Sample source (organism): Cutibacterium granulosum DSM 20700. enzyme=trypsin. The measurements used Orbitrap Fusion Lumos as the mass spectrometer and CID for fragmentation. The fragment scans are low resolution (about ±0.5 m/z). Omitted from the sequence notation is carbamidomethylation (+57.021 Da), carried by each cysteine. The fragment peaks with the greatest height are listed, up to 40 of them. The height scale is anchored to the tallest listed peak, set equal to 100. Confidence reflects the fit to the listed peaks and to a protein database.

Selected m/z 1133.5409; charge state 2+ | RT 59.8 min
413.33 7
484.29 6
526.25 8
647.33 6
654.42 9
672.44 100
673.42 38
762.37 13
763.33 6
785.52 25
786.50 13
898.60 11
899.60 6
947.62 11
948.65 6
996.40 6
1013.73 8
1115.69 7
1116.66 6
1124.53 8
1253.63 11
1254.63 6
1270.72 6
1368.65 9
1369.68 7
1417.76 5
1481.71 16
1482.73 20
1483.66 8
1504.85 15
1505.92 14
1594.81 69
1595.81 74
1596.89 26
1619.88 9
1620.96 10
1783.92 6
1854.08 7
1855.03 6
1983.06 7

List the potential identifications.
{"FHQAYDSFQEDILPGLEEK": "firm, 99%"}

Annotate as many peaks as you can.
672.44 → y6
785.52 → y7
898.60 → y8
1013.73 → y9
1270.72 → y11
1417.76 → y12
1504.85 → y13
1619.88 → y14
1854.08 → y16
413.33 → b3
484.29 → b4
647.33 → b5
762.37 → b6
996.40 → b8
1124.53 → b9
1253.63 → b10
1368.65 → b11
1481.71 → b12
1594.81 → b13
654.42 → y6-H2O
673.42 → y6 iso1
763.33 → b6 iso1
786.50 → y7 iso1
899.60 → y8 iso1
1254.63 → b10 iso1
1369.68 → b11 iso1
1505.92 → y13 iso1
1595.81 → b13 iso1
1620.96 → y14 iso1
1855.03 → y16 iso1

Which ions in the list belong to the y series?
y6, y7, y8, y9, y11, y12, y13, y14 and y16.

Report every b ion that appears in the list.
b3, b4, b5, b6, b8, b9, b10, b11, b12 and b13.